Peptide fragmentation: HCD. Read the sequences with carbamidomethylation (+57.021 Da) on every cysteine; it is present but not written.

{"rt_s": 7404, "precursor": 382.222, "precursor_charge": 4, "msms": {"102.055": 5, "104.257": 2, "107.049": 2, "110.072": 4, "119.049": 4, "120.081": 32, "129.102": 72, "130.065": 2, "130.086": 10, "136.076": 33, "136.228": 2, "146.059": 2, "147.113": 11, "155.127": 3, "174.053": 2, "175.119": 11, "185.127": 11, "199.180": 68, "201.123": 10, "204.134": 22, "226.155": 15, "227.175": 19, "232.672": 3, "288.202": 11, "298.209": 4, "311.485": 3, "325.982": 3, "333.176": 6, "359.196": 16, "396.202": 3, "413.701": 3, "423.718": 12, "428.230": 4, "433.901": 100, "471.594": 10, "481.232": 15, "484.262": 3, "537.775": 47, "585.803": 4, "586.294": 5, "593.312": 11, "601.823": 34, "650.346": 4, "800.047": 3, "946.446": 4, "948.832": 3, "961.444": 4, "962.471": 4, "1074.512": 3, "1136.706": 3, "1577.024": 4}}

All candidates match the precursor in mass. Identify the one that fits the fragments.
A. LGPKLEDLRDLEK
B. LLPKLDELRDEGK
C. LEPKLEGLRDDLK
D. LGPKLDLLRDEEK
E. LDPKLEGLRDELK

The answer is LLPKLDELRDEGK, option B.

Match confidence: 0.99
Marked peaks: 102.055 = imm E, 129.102 = y1-H2O, 130.086 = y1-NH3, 147.113 = y1, 199.180 = a2, 204.134 = y2, 226.155 = internal PK, 227.175 = b2, 333.176 = y3, 359.196 = y6 2+, 423.718 = y7 2+, 433.901 = y11 3+, 471.594 = y12 3+, 481.232 = y8 2+, 537.775 = y9 2+, 586.294 = y5-H2O, 593.312 = y10-NH3 2+, 601.823 = y10 2+, 650.346 = y11 2+, 961.444 = y8